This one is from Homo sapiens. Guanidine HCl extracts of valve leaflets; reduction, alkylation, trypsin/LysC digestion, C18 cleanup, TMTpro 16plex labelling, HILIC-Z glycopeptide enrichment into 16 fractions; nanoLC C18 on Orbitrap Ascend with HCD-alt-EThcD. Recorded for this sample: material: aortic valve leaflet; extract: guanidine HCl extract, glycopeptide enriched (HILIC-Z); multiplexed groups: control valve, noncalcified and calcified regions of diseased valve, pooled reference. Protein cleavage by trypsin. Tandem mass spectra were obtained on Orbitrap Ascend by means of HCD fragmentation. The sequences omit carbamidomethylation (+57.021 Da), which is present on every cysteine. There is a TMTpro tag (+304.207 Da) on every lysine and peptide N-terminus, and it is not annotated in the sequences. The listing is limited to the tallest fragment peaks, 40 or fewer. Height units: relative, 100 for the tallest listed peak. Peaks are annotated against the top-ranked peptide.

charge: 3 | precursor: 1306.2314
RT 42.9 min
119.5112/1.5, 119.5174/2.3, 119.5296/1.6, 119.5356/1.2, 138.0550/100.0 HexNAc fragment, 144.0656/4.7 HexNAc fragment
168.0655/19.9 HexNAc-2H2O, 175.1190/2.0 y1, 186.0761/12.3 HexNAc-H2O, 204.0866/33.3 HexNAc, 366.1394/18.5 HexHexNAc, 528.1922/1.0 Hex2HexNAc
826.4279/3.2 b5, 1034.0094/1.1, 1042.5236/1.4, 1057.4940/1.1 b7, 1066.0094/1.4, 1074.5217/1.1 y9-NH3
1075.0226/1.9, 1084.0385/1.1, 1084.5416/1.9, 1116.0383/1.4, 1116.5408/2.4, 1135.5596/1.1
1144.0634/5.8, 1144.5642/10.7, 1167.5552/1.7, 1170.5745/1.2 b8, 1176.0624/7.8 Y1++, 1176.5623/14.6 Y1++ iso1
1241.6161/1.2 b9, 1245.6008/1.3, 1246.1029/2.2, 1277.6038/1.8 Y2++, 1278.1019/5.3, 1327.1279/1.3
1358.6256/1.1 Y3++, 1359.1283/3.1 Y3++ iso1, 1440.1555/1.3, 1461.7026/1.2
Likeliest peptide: GTFTDCALANM[Oxidation]TEQIR with an N-glycan of about 1769 Da, composition not settled
Match probability: 90%
Runners-up: -
Precursor neutral mass: 3915.672 Da